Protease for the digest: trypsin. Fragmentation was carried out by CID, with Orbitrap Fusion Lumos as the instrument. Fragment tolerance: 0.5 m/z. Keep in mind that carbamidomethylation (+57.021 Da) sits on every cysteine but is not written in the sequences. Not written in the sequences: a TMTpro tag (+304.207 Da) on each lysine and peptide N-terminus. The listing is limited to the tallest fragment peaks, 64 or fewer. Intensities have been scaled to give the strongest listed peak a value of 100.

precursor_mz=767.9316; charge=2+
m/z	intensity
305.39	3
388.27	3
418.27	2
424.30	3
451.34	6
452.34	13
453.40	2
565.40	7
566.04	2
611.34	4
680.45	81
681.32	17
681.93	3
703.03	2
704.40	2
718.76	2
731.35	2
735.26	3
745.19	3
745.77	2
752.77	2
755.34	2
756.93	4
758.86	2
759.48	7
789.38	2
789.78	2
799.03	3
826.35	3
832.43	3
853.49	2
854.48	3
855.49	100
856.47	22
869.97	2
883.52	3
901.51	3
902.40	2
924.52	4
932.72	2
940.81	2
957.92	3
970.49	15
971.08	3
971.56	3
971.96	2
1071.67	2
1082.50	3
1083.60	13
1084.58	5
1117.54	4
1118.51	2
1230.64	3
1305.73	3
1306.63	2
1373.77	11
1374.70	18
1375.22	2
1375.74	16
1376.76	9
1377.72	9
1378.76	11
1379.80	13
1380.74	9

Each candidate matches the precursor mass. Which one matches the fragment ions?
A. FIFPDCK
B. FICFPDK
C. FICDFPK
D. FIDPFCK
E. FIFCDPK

Result: D, FIDPFCK. b and y ions with a match: 8 for A, 7 for B, 6 for C, 10 for D and 6 for E.

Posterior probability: 0.99
Marked peaks: 451.34 = y1, 611.34 = y2, 855.49 = y4, 970.49 = y5, 1083.60 = y6, 452.34 = b1, 565.40 = b2, 680.45 = b3, 924.52 = b5, 1084.58 = b6, 424.30 = a1, 453.40 = b1 isotope, 681.32 = b3 isotope, 856.47 = y4 isotope